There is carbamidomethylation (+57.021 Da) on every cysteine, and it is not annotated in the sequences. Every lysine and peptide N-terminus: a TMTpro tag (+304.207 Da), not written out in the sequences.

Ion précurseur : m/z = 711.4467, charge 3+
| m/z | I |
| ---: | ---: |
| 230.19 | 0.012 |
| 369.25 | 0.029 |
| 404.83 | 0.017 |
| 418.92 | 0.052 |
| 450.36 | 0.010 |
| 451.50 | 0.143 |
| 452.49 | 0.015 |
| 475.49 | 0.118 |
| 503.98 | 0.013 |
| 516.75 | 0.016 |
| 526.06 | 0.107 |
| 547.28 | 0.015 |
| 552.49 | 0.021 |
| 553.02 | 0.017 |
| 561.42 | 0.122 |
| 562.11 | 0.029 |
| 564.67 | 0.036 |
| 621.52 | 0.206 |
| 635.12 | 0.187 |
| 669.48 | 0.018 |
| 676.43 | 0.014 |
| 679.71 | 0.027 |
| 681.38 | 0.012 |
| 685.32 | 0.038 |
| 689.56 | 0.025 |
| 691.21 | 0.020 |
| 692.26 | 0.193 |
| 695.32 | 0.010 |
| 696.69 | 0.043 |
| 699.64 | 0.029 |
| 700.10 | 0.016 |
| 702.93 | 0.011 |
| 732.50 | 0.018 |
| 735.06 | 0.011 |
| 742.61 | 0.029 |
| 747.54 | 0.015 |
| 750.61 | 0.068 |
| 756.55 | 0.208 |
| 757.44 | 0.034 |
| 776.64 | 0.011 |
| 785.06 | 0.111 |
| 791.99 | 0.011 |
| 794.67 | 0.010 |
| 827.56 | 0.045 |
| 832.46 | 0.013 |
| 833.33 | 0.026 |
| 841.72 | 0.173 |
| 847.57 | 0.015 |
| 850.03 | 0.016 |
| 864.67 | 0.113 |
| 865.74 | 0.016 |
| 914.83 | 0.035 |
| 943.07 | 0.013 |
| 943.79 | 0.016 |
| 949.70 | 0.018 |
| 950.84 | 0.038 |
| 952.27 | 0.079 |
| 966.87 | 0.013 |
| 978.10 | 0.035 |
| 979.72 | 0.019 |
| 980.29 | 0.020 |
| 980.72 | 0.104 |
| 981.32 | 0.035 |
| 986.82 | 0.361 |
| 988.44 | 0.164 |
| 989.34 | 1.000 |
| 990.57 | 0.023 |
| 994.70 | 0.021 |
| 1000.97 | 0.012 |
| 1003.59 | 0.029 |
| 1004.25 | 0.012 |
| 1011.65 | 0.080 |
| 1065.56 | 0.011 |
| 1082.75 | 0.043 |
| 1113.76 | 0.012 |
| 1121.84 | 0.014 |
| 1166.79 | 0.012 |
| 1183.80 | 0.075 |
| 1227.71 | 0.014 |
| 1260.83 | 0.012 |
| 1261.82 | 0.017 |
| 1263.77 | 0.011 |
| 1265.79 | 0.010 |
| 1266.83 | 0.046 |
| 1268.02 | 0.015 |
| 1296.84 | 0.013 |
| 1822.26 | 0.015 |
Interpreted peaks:
| m/z | ion |
|---|---|
| 451.50 | y1+ |
| 564.67 | y2+ |
| 621.52 | y3+ |
| 750.61 | y4+ |
| 864.67 | y5+ |
| 1011.65 | y6+ |
| 1082.75 | y7+ |
| 1183.80 | y8+ |
| 1296.84 | y9+ |
| 418.92 | b2++ |
| 475.49 | b3++ |
| 526.06 | b4++ |
| 1121.84 | b5+ |
| 561.42 | b5++ |
| 635.12 | b6++ |
| 692.26 | b7++ |
| 756.55 | b8++ |
| 785.06 | b9++ |
| 841.72 | b10++ |
| 994.70 | y6-NH3+ |
| 689.56 | y10-H2O++ |
| 552.49 | b5-H2O++ |
| 452.49 | y1+ isotope |
| 865.74 | y5+ isotope |
Proposed peptide: KVITAFNEGLK (confidence 99%)
Mods: only the fixed ones; Formula: C80[13C]21H169N17[15N]6O25; Monoisotopic mass: 2131.3187 Da; Bond coverage: 9 of 10; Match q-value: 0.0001; Order not fixed by the main ion series: K1-V2

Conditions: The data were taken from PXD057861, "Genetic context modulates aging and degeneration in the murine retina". Sample species: Mus musculus. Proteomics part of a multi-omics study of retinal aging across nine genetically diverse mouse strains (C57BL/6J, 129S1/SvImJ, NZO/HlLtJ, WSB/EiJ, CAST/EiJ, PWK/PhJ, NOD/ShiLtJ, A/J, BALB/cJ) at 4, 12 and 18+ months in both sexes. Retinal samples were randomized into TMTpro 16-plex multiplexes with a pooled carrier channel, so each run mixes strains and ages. Conditions of this sample: material: retina; mixed conditions: nine mouse strains at 4, 12 and 18 months, both sexes, plus pooled carrier channel. Proteins were subjected to digestion with trypsin. These are CID spectra acquired on Orbitrap Eclipse. Fragments were measured at unit resolution, so match them within 0.5 m/z.